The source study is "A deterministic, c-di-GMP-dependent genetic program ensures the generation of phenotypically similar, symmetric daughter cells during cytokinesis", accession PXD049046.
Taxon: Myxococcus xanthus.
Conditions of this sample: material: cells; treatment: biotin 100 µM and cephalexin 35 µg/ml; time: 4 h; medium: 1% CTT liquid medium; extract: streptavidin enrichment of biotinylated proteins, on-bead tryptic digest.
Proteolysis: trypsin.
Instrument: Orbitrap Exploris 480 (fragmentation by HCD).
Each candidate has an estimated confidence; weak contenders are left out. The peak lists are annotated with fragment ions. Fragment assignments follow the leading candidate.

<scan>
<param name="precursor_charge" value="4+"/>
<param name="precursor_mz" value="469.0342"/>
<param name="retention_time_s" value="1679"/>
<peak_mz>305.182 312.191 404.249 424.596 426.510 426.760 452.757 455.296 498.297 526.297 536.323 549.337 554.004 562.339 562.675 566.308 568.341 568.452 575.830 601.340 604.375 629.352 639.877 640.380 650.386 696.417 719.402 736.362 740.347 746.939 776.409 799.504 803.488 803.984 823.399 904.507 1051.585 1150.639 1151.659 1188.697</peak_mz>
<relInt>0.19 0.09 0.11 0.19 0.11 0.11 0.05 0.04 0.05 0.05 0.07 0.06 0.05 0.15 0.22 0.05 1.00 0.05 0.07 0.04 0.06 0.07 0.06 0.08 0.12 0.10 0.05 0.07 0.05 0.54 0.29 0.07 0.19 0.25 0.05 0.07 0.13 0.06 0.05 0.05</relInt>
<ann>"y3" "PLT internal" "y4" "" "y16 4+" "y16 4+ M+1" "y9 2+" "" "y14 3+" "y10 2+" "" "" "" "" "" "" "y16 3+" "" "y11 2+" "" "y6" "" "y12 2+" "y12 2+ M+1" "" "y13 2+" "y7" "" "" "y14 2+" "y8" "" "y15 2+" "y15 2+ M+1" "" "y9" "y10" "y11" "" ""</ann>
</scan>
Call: AVPLTLKVFKGDSLVASK
Match confidence: 0.99
Alternative assignments: none close
Molecular formula: C87H149N21O24; Mass error: -0.4 ppm; Share of listed intensity explained: 72%; Bond coverage: 13 of 17; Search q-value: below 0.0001; Precursor neutral mass: 1872.108 Da; Order not shown by the fragments: A1-V2, S13-L14, A16-K18